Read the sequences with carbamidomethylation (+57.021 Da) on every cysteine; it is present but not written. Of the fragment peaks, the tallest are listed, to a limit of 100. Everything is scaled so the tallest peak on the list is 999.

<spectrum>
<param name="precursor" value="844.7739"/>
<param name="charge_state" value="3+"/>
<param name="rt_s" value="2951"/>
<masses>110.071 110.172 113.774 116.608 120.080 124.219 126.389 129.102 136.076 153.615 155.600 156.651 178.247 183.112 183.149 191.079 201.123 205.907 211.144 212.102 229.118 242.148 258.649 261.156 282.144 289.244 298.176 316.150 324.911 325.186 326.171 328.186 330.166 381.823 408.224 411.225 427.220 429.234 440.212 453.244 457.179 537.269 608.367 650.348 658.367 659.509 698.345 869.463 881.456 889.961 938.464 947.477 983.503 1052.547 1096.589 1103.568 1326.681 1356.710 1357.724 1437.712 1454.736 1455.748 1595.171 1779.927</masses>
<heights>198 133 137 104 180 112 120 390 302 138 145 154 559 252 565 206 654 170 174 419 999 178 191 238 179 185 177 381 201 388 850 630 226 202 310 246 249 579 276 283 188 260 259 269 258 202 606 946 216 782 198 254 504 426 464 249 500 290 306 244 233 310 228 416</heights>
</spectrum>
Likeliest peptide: LDVTPIDPNLQTEINPNHLFNK 99%
PTMs: none; Molecular formula: C113H178N30O36; Theoretical neutral mass: 2531.3020 Da; Cleavages seen: 13 of 21; Observed mass: 2531.300 Da; Cleavage: one end was not made by the enzyme
Peak annotations: 229.118 [b2] | 869.463 [y7] | 326.171 [internal-PID] | 889.961 [y15^2] | 201.123 [a2] | 328.186 [b3] | 429.234 [b4] | 183.149 [internal-PI-CO] | 983.503 [y8] | 1326.681 [y11] | 1096.589 [y9] | 1052.547 [y18^2] | 212.102 [internal-PN] | 129.102 [y1-H2O] | 325.186 [internal-PNL] | 316.150 [internal-DVT] | 1455.748 [y12 iso1] | 408.224 [y3] | 453.244 [internal-PNLQ] | 440.212 [internal-IDPN] | 650.348 [internal-PIDPNL] | 537.269 [internal-PIDPN] | 658.367 [y5] | 947.477 [y16^2] | 427.220 [internal-TPID] | 411.225 [b4-H2O] | 1437.712 [y12-NH3] | 261.156 [y2] | 1454.736 [y12] | 881.456 [y15-NH3^2] | 110.071 [imm(H)] | 938.464 [y16-H2O^2] | 120.080 [imm(F)] | 242.148 [internal-LQ] | 298.176 [internal-VTP] | 211.144 [internal-PI]

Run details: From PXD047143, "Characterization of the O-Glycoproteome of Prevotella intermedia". The sample material stems from Prevotella intermedia ATCC 25611 = DSM 20706. Prevotella intermedia was fractionated into membrane, soluble, detergent-extracted inner membrane and outer membrane vesicle samples to characterise its O-glycoproteome. Some membrane and vesicle samples were partially deglycosylated with trifluoromethanesulfonic acid. Proteins were separated by SDS-PAGE into 12 gel segments, digested and analysed by LC-MS/MS. Sample conditions: strain: ATCC 25611. Digestion was done with trypsin. Instrument | Orbitrap Fusion Lumos.